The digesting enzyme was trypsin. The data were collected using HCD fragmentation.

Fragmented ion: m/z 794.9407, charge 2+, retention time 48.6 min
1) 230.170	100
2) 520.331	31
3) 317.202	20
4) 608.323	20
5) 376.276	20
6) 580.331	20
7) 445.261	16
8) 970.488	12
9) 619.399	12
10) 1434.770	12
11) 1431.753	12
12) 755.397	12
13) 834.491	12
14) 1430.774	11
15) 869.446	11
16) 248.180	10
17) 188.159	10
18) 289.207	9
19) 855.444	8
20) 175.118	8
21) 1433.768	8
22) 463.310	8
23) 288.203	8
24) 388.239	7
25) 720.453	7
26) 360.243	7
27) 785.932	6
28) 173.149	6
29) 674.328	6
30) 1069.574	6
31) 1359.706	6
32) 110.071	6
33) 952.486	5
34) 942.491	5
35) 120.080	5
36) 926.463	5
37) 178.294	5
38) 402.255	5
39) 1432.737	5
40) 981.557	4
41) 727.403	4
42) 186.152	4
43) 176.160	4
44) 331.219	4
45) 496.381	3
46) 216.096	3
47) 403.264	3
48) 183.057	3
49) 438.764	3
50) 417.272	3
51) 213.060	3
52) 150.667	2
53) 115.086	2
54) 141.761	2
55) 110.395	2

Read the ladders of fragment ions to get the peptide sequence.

The 2+ precursor ion, m/z 794.9407, has neutral mass 1587.867 Da.

y ions in order from the C-terminus, measured from water plus a proton (19.018):
y1 376.276: +357.258 = K(+229.16)
y2 463.310: +87.034 = S
y3 520.331: +57.021 = G
y4 619.399: +99.068 = V
y5 720.453: +101.054 = T
y6 834.491: +114.038 = N
y7 981.557: +147.066 = F
The gap from the last y ion to the whole peptide (MH+) is 607.32, which corresponds to an unresolved gap

Take a proton (1.007) as the start and read the b series from the N-terminus:
b1 317.202: +316.195 = S with the terminal +229.16
b2 388.239: +71.037 = A
b3 445.261: +57.022 = G
b4 608.323: +163.062 = Y
b5 755.397: +147.074 = F
b6 869.446: +114.049 = N
b7 970.488: +101.042 = T

The matching sequence is (+229.16)-SAGYFNTVGSK(+229.16), which has a calculated mass of 1587.866 Da.

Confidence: 99%
Explained peaks:
immonium F	120.080
internal NT	216.096
tag ion	230.170
a1+	289.207
b1+	317.202
a2+	360.243
y1+	376.276
b2+	388.239
a3+	417.272
b3+	445.261
y2+	463.310
y3+	520.331
a4+	580.331
b4+	608.323
y4+	619.399
y5+	720.453
a5+	727.403
b5+	755.397
parent-H2O++	785.932
y6+	834.491
b6+	869.446
a7+	942.491
b7-H2O+	952.486
b7+	970.488
y7+	981.557